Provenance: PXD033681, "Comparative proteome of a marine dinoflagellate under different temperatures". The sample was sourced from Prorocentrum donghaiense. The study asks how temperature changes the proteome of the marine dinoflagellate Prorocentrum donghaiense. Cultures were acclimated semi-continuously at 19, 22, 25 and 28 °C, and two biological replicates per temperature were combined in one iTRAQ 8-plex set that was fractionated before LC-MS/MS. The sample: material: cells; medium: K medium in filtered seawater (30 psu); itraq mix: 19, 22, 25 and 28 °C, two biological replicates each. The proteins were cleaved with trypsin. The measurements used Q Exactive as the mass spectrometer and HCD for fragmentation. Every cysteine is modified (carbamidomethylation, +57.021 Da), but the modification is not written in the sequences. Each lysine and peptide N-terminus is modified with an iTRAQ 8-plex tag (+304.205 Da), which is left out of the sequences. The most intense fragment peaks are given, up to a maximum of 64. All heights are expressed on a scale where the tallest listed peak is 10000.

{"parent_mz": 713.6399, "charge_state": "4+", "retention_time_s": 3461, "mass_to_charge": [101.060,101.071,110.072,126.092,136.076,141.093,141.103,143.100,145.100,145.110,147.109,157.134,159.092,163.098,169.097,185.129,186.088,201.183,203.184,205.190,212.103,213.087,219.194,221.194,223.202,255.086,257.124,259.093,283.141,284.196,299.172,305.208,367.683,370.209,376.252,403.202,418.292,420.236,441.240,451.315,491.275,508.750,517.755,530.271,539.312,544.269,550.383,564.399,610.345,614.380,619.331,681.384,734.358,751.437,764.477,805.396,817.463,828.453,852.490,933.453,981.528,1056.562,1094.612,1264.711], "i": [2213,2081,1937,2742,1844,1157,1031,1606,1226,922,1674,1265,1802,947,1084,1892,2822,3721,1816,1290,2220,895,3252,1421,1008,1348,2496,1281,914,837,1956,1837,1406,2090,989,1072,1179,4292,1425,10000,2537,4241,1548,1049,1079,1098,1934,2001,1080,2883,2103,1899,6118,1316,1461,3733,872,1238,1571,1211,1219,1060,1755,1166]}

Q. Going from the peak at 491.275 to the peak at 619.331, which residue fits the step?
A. The difference is 128.056, which corresponds to glutamine (Q), residue mass 128.059.

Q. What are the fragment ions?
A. 451.315 is y1; 614.380 is y2; 751.437 is y3; 852.490 is y4; 981.528 is y5; 1094.612 is y6; 1264.711 is y8; 817.463 is y12^2; 420.236 is b1; 491.275 is b2; 619.331 is b3; 734.358 is b4; 805.396 is b5; 933.453 is b6; 257.124 is ANA internal; 284.196 is IAV internal; 299.172 is IAN internal; 370.209 is AIAN internal; 101.071 is imm(Q); 110.072 is imm(H); 136.076 is imm(Y); 305.208 is whole tag

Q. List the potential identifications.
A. DAQDAQTAIANAIAVLETHYK
Confidence in the match: very high

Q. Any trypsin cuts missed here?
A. Count: 0.

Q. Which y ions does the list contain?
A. y1, y2, y3, y4, y5, y6, y8 and y12.

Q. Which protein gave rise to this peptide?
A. Uncharacterized protein (PCOR1329_LOCUS15023, A0ABN9QXG9, Prorocentrum cordatum), residues 167 to 187.

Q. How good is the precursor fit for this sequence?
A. m/z calculated: 713.6407. Resulting error: -1.1 ppm.